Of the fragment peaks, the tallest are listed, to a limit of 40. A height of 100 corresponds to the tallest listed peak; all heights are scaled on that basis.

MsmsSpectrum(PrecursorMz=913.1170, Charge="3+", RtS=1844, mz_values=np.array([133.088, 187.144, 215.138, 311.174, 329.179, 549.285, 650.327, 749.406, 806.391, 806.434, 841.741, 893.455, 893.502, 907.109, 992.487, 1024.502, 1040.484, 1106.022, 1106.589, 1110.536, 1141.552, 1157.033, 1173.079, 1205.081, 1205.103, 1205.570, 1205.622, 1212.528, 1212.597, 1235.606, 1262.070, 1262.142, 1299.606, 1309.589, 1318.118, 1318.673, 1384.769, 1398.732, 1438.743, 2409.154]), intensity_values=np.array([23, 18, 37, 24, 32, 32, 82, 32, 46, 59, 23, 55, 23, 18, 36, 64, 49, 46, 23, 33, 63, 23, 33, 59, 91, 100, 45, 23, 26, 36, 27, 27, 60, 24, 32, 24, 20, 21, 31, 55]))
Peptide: LTNPTYGDLNHLVSATM[Oxidation]SGVTTC[Carbamidomethyl]LR, confident
Modified residues: oxidation on M17 and carbamidomethylation on C23
Chemical formula: C115H189N33O40S2
Theoretical neutral mass: 2736.3211 Da
Share of listed intensity explained: 58%
Bond coverage: 12 of 24
Assignments:
ion	m/z
a2	187.14
b2	215.14
b3-H2O	311.17
b3	329.18
y4	549.29
y5	650.33
y6	749.41
y7	806.43
y23^3	841.74
y8	893.46
prec-H2O^3	907.11
y19^2	1024.50
y9	1040.48
y20^2	1106.02
y10	1141.55
y22-CH4SO^2	1173.08
y22^2	1205.08
y12-CH4SO	1235.61
y12	1299.61
b13	1438.74
y22	2409.15

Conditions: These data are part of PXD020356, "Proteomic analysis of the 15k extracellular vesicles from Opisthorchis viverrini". Material from Opisthorchis viverrini was analysed. Enzymatic digestion was performed using trypsin. Source instrument: TripleTOF 6600.